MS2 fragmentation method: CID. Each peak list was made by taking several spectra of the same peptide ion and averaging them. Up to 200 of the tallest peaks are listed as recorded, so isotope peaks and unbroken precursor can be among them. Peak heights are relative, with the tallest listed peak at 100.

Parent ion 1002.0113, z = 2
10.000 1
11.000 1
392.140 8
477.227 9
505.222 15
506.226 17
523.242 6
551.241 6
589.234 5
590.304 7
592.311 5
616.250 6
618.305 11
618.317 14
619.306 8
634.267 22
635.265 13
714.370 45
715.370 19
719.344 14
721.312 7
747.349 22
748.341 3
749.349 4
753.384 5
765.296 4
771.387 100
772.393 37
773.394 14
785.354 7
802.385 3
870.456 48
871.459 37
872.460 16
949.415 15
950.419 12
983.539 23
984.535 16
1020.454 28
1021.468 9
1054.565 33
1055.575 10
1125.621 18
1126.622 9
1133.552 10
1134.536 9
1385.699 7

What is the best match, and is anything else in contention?
LDFELEMAAIVGPGNELGK
Match confidence: very high

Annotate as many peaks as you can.
int(DFE) = 392.140, a4 = 477.227, b4 = 505.222, a5 = 590.304, b5 = 618.317, y7 = 714.370, y7 M+1 = 715.370, a6 = 719.344, b6 = 747.349, b6 M+1 = 748.341, y8-H2O = 753.384, y8 = 771.387, y8 M+1 = 772.393, y8 M+2 = 773.394, y9 = 870.456, y9 M+1 = 871.459, y9 M+2 = 872.460, b8 = 949.415, b8 M+1 = 950.419, y10 = 983.539, y10 M+1 = 984.535, b9 = 1020.454, b9 M+1 = 1021.468, y11 = 1054.565, y11 M+1 = 1055.575, y12 = 1125.621, y12 M+1 = 1126.622, b10 = 1133.552, y14 = 1385.699

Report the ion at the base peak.
The ion observed at m/z 771.387 is y8. It represents the last 8 residues (GPGNELGK), charge 1+.

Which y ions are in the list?
y7, y8, y9, y10, y11, y12 and y14.

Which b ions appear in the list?
b4, b5, b6, b8, b9 and b10.

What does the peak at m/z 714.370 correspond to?
The ion at m/z 714.370 is y7, corresponding to the last 7 residues (PGNELGK), charge 1+.